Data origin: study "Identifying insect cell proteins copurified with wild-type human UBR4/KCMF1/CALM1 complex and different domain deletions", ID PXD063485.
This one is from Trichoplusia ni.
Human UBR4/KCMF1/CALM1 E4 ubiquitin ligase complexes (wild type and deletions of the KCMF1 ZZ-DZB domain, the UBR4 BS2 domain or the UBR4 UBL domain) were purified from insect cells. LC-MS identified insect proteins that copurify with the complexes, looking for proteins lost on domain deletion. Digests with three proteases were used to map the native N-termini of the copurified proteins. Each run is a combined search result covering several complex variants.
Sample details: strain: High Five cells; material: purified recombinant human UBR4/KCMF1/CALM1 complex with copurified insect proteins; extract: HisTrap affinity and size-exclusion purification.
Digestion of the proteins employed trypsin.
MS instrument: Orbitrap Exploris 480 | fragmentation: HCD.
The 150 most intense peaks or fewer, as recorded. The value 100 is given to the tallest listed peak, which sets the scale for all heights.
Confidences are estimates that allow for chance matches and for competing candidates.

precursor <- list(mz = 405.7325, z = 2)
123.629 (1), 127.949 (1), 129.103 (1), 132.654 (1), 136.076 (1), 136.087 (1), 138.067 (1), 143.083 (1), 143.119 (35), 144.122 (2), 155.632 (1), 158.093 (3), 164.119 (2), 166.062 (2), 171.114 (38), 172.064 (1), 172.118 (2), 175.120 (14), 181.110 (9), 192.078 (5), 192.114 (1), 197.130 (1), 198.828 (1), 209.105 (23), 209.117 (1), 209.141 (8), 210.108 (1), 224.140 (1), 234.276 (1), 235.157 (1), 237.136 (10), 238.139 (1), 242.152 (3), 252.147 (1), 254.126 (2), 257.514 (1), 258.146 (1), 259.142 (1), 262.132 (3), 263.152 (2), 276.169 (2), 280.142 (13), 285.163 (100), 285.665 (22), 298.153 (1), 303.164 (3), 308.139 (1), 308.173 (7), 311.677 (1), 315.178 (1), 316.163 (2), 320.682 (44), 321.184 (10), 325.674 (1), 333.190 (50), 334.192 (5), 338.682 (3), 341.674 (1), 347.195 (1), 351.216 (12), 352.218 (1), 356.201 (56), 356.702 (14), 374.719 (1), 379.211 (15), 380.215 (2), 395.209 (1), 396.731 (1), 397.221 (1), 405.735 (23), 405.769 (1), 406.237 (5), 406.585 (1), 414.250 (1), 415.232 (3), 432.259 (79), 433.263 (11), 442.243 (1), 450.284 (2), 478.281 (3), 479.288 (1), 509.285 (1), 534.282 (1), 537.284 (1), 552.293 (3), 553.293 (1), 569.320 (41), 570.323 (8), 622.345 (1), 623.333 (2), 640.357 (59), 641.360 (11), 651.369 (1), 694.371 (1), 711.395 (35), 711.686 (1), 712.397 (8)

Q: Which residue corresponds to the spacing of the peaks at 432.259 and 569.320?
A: The step is 137.061; histidine (H) has residue mass 137.059 and matches it.

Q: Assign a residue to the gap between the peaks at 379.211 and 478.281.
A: Delta = 99.070; match: valine (V) (residue mass 99.068).

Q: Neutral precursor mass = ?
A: (m/z − 1.00728) × 2 = 809.450 Da.

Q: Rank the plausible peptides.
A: VAAHVGTR, 0.99

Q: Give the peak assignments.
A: y5++ = 285.163 | y4 = 432.259 | y6 = 640.357 | y7++ = 356.201 | y3 = 333.190 | y6++ = 320.682 | y5 = 569.320 | b2 = 171.114 | y7 = 711.395 | a2 = 143.119 | p++ = 405.735 | int. AH = 209.105 | y5++ iso1 = 285.665 | b4 = 379.211 | y1 = 175.120 | y7++ iso1 = 356.702 | int. AAH = 280.142 | a4 = 351.216 | y4 iso1 = 433.263 | y6 iso1 = 641.360 | y6++ iso1 = 321.184 | int. HV = 237.136 | int. AH-CO = 181.110 | y5 iso1 = 570.323 | y7 iso1 = 712.397 | int. HV-CO = 209.141 | int. AHV = 308.173 | y3 iso1 = 334.192 | p++ iso1 = 406.237 | b5 = 478.281 | y4-NH3 = 415.232 | y1-NH3 = 158.093 | y5-NH3 = 552.293 | b3 = 242.152 | y6-NH3 = 623.333 | a5 = 450.284 | y2 = 276.169 | a2 iso1 = 144.122 | b2 iso1 = 172.118 | b4 iso1 = 380.215 | y3-NH3 = 316.163 | p-NH3++ = 397.221 | y7-H2O++ = 347.195 | int. AA = 143.083 | y6-H2O++ = 311.677 | a4 iso1 = 352.218 | y7-NH3 = 694.371 | y2-NH3 = 259.142 | y4-H2O = 414.250 | int. AH iso1 = 210.108 | b3-H2O = 224.140 | int. VGT = 258.146 | int. HV iso1 = 238.139 | b5 iso1 = 479.288 | p-H2O++ = 396.731 | y3-H2O = 315.178 | y5-NH3 iso1 = 553.293 | int. HVGT = 395.209 | y6-H2O = 622.345